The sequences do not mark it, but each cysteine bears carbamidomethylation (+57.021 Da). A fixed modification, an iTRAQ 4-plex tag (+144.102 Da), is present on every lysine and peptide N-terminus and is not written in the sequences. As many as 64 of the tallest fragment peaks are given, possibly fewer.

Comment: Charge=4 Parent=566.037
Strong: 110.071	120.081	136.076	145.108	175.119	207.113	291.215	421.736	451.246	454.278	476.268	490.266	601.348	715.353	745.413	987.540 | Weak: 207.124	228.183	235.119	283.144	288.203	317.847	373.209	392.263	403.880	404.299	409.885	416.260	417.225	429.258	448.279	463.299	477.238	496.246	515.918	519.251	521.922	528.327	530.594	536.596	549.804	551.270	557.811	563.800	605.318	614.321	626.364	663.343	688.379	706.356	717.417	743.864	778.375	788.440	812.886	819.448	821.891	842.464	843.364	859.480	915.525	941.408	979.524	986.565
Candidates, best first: {"FRPAEPHFTSDGSSFYK": "99%"}
Formula: C99[13C]6H149N25[15N]2O29; Theoretical neutral mass: 2260.1157 Da; Organism: Mus musculus
Assigned peaks: 110.071 [immonium H] | 120.081 [immonium F] | 136.076 [immonium Y] | 145.108 [tag ion] | 207.124 [internal PH-CO] | 235.119 [internal PH] | 291.215 [y1] | 373.209 [b5^2] | 409.885 [b9^3] | 421.736 [b6^2] | 448.279 [b2] | 454.278 [y2] | 477.238 [b11^3] | 490.266 [b7^2] | 496.246 [b12^3] | 563.800 [b8^2] | 601.348 [y3] | 605.318 [b9-H2O^2] | 614.321 [b9^2] | 688.379 [y4] | 715.353 [b11^2] | 717.417 [a5] | 743.864 [b12^2] | 745.413 [b5] | 778.375 [b13-H2O^2] | 821.891 [b14-H2O^2] | 842.464 [b6] | 979.524 [b7]

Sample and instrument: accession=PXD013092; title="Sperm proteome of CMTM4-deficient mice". Organism of origin: Mus musculus. Conditions of this sample: material: sperm; itraq mix: Cmtm4 knockout and wild type. Protein cleavage by trypsin. Run on Q Exactive.